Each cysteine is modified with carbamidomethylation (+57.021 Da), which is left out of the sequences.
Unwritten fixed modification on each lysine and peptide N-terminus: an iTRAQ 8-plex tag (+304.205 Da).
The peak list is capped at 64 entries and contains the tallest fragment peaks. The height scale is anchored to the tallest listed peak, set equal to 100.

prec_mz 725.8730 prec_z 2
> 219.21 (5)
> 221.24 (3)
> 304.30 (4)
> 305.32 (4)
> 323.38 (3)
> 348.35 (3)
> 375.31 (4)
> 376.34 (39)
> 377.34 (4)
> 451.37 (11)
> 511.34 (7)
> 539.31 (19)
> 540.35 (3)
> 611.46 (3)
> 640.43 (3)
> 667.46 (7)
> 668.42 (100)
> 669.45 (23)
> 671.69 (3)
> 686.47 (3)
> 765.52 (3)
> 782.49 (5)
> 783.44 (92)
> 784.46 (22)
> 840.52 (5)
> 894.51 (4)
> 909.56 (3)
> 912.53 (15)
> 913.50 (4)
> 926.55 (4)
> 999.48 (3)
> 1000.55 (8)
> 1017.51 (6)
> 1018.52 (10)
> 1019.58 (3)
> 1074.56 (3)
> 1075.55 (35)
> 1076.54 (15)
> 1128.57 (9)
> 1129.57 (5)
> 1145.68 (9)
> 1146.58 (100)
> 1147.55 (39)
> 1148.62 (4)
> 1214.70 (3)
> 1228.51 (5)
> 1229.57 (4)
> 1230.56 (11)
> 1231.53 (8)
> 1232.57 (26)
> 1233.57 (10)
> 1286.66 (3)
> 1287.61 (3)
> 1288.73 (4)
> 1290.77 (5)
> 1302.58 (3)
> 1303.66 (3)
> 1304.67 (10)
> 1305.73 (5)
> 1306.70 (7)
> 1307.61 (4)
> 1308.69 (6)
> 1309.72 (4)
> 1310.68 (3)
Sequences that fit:
  AYEDGCK	confident
Modified residues: only the fixed ones
Chemical formula: C48[13C]14H99N15[15N]2O20S
Share of listed intensity explained: 50%
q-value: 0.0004
Order not fixed by the main ion series: D4-G5
Fragment matches:
y1 +K: 451.37
y2 +C: 611.46
y4 +DG: 783.44
y5 +E: 912.53
y6 +Y: 1075.55
b1 +A: 376.34
b2 +Y: 539.31
b5 +EDG: 840.52
b6 +C: 1000.55
y5-H2O: 894.51
a1: 348.35
a2: 511.34
a3: 640.43
y3 or b3: 668.42
b1 13C: 377.34
b2 13C: 540.35
y4 13C: 784.46
y5 13C: 913.50
y6 13C: 1076.54

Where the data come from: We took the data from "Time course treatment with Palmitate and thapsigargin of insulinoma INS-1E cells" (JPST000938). The sample originates from Rattus rattus. Sample details: material: INS-1E insulinoma cells; strain: INS-1E. enzyme=trypsin. Spectra from LTQ Orbitrap Velos, fragmentation method CID. MS2 resolution: low (0.5 m/z tolerance).